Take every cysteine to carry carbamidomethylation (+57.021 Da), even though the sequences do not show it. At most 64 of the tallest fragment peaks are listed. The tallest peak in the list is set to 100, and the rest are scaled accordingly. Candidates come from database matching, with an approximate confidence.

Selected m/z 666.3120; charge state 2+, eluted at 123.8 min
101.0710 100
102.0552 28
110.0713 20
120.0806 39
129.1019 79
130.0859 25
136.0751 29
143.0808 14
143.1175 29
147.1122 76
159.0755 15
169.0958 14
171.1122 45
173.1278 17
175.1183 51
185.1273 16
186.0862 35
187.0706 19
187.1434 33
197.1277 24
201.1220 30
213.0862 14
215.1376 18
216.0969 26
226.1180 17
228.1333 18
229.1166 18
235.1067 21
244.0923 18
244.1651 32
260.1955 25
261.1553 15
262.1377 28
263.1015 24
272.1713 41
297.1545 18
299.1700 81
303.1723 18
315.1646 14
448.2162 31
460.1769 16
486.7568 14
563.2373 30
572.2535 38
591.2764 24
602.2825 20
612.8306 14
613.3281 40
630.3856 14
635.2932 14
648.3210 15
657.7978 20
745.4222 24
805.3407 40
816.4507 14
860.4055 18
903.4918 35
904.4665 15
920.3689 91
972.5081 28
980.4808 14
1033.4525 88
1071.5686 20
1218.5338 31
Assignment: LGQLDNQDWDK (prob. 0.99)
Molecular formula: C57H86N16O21; Calculated monoisotopic mass: 1330.6153 Da; Intensity explained: 44%; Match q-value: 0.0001; Precursor neutral mass: 1330.609 Da; Order not shown by the fragments: N6-Q7
Fragment assignments:
101.0710 100 imm(Q)
102.0552 28 ?
110.0713 20 ?
120.0806 39 ?
129.1019 79 y1-H2O
130.0859 25 y1-NH3
136.0751 29 ?
143.0808 14 ?
143.1175 29 a2
147.1122 76 y1
159.0755 15 ?
169.0958 14 ?
171.1122 45 b2
173.1278 17 ?
175.1183 51 ?
185.1273 16 ?
186.0862 35 ?
187.0706 19 ?
187.1434 33 ?
197.1277 24 ?
201.1220 30 ?
213.0862 14 ?
215.1376 18 ?
216.0969 26 ?
226.1180 17 ?
228.1333 18 ?
229.1166 18 ?
235.1067 21 ?
244.0923 18 ?
244.1651 32 ?
260.1955 25 ?
261.1553 15 ?
262.1377 28 y2
263.1015 24 ?
272.1713 41 ?
297.1545 18 ?
299.1700 81 b3
303.1723 18 ?
315.1646 14 ?
448.2162 31 y3
460.1769 16 ?
486.7568 14 ?
563.2373 30 y4
572.2535 38 y9-H2O^2
591.2764 24 ?
602.2825 20 ?
612.8306 14 ?
613.3281 40 ?
630.3856 14 ?
635.2932 14 ?
648.3210 15 ?
657.7978 20 precursor-NH3^2
745.4222 24 ?
805.3407 40 y6
816.4507 14 ?
860.4055 18 ?
903.4918 35 ?
904.4665 15 ?
920.3689 91 y7
972.5081 28 ?
980.4808 14 ?
1033.4525 88 y8
1071.5686 20 ?
1218.5338 31 y10

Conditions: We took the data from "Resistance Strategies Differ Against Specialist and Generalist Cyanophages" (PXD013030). Experimental condition: organism: Synechococcus; treatment: cyanophage infection. The protein sample was treated with trypsin for digestion. These are HCD spectra acquired on Q Exactive.